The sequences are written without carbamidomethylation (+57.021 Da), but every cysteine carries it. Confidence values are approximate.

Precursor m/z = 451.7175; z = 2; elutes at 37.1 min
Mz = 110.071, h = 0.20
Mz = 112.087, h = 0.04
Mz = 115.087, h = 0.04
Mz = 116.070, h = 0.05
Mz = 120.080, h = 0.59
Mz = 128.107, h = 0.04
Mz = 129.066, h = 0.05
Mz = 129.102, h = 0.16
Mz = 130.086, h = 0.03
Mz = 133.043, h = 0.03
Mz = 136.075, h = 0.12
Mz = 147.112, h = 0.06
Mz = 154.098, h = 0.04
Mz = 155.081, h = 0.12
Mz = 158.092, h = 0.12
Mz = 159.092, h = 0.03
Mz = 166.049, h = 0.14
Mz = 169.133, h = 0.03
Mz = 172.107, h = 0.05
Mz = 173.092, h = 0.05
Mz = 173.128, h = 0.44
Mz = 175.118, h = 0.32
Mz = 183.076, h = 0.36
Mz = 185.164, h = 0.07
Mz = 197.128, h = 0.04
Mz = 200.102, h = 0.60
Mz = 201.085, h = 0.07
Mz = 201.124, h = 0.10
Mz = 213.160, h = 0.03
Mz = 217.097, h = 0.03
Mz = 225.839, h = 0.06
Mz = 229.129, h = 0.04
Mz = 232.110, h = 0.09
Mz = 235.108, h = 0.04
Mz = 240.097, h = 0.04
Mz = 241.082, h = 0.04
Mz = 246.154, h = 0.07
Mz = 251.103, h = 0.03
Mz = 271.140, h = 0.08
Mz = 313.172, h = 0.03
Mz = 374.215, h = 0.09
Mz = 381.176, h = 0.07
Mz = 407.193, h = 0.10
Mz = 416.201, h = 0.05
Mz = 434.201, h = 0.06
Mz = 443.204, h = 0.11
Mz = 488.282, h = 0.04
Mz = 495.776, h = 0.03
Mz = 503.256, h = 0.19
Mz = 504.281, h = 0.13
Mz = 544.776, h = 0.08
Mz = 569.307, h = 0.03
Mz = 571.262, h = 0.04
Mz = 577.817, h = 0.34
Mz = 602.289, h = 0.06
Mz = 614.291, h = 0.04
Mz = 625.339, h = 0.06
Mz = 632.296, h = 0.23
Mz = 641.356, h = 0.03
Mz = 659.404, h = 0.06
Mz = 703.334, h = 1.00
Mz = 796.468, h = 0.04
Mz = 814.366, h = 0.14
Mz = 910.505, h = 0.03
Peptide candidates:
* AQAEEQAR (prob. 99%)
Mods: none
Precursor error: -5.4 ppm
Backbone bonds with an ion: 7 of 7
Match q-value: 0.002
Protein: SWI/SNF-related matrix-associated actin-dependent regulator of chromatin subfamily E member 1 (SMARCE1, Q969G3)
Species: Homo sapiens
Measured neutral mass: 901.420 Da
Termini: one end was not made by the enzyme
Order taken from the database: none
Peak labels: 112.087 = immonium R-NH3, 158.092 = y1-NH3, 172.107 = a2, 173.092 = int AE-CO, 175.118 = y1, 183.076 = b2-NH3, 200.102 = b2, 201.085 = int AE, 229.129 = y2-NH3, 246.154 = y2, 271.140 = b3, 374.215 = y3, 407.193 = y7-H2O²⁺, 416.201 = y7²⁺, 443.204 = precursor-NH3²⁺, 503.256 = y4, 614.291 = y5-H2O, 632.296 = y5, 703.334 = y6, 814.366 = y7-NH3

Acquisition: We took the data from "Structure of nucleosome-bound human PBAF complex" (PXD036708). The origin of the sample is Homo sapiens. Sample details: strain: Expi293F; material: purified recombinant PBAF complex bound to acetylated nucleosome; treatment: DSS cross-linking with ADP-BeF3. The digestion used trypsin. The instrument was Q Exactive, and the fragmentation method was HCD.